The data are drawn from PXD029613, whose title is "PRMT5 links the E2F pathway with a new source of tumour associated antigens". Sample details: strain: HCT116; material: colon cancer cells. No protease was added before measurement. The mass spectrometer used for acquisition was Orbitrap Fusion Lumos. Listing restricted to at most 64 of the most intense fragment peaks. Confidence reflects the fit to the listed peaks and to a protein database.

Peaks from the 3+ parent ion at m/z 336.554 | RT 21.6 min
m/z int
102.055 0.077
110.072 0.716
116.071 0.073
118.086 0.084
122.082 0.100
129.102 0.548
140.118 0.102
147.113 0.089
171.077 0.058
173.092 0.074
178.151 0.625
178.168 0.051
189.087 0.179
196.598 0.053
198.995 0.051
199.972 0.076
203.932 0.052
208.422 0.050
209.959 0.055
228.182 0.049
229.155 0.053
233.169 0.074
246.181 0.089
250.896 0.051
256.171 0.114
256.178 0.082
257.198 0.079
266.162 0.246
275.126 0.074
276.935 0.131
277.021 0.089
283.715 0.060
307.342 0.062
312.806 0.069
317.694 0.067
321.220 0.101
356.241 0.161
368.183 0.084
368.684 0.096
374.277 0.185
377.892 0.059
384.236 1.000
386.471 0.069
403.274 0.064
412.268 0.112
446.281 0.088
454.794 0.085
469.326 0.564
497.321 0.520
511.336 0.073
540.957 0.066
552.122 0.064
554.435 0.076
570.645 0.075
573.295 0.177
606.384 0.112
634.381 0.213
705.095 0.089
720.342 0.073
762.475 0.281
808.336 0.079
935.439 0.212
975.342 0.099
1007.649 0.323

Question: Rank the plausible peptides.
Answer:
1) RVAGIHKKV	0.99

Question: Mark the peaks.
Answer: immonium H (110.07); y1 (118.09); a2 (228.18); y2-NH3 (229.16); y2 (246.18); y4++ (256.17); b2 (256.18); b6++ (317.69); a4 (356.24); y3 (374.28); b4 (384.24); a5 (469.33); b5 (497.32); y4 (511.34); a6 (606.38); b6 (634.38); b7 (762.48); precursor (1007.65)